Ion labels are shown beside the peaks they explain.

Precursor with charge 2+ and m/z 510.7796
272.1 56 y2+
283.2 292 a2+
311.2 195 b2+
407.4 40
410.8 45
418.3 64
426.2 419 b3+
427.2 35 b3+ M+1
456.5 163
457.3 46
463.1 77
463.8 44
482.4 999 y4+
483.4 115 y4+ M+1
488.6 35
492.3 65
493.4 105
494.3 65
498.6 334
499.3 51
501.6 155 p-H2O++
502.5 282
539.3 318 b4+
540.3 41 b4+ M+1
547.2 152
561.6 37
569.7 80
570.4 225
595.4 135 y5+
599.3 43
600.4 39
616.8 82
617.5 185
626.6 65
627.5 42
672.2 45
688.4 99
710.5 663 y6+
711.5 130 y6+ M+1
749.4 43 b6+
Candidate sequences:
- YFDLPLPR (99%)
Modifications: none
Formula: C50H73N11O12
Monoisotopic mass: 1019.5440 Da
Error: +0.6 ppm
Bond coverage: 4 of 7
Order not fixed by the main ion series: Y1-F2, P5-L6, P7-R8

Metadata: Sample from Magallana gigas. Conditions of this sample: material: gill mitochondria; extract: phosphoprotein-enriched mitochondrial proteins. Digestion enzyme: trypsin. Expect fragment mass errors of up to 0.5 m/z.